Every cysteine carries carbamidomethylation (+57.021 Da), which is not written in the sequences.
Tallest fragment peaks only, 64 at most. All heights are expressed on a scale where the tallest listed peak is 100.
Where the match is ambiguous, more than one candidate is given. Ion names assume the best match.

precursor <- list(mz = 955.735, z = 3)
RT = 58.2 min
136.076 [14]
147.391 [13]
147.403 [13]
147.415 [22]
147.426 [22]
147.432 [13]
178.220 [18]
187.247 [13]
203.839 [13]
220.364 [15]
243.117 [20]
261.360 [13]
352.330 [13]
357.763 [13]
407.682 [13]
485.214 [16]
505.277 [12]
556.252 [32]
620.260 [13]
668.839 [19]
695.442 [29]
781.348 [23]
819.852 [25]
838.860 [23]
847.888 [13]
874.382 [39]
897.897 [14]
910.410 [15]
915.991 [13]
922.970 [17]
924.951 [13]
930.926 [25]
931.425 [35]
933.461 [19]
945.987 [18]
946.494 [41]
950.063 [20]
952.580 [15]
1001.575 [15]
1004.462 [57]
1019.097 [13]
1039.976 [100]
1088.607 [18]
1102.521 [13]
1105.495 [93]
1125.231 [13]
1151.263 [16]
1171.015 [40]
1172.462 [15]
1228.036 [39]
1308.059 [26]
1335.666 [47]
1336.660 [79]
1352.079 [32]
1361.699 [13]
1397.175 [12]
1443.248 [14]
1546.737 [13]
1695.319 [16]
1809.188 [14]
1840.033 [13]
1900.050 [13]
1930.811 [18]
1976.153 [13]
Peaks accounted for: 781.348 y11++ | 838.860 y12++ +D | 874.382 y13++ +A | 930.926 y14++ +L | 1004.462 y15++ +F | 1039.976 y16++ +A | 1105.495 y17++ +M | 1171.015 y18++ +M | 1228.036 y19++ +N | 1308.059 y20++ +C | 1172.462 b10-NH3 | 950.063 precursor-NH3+++ | 136.076 immonium Y | 931.425 y14++ iso1
ID: YSCNMMAFLADEYCNYCRDILR (90%)
PTMs: only the fixed ones
Chemical formula: C121H181N33O38S5
Matched intensity: 37%
Neutral mass: 2864.183 Da

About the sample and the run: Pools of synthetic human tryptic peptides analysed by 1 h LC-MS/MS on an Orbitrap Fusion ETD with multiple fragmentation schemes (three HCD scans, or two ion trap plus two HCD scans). Experimental condition: run type: standard. Peptides were fragmented with HCD. Source: synthetic peptides.